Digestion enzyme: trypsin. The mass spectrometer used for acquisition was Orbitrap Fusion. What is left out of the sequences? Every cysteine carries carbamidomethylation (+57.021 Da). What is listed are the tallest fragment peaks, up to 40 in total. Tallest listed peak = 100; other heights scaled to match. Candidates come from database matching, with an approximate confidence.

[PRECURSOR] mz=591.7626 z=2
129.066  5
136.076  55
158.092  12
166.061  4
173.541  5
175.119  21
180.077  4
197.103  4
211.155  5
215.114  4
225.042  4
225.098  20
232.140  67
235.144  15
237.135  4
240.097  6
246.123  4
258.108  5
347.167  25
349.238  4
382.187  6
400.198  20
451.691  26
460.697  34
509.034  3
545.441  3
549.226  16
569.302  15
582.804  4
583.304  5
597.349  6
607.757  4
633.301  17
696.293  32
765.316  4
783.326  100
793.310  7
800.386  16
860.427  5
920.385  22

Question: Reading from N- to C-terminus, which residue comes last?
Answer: Arginine, symbol R.

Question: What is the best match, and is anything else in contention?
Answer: {"YVHSFSDDGR": "firm"}

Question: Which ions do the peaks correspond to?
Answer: imm. Y at 136.076, y(1)-NH3 at 158.092, y(1) at 175.119, internal-HS-CO at 197.103, y(2)-NH3 at 215.114, internal-HS at 225.098, y(2) at 232.140, a(2) at 235.144, internal-VH at 237.135, y(3) at 347.167, b(3)-H2O at 382.187, b(3) at 400.198, y(8)-H2O++ at 451.691, y(8)++ at 460.697, y(5) at 549.226, y(6) at 696.293, y(7)-H2O at 765.316, y(7) at 783.326, y(8) at 920.385

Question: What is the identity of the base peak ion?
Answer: m/z 783.326, ion y(7), the last 7 residues (SFSDDGR), charge 1+.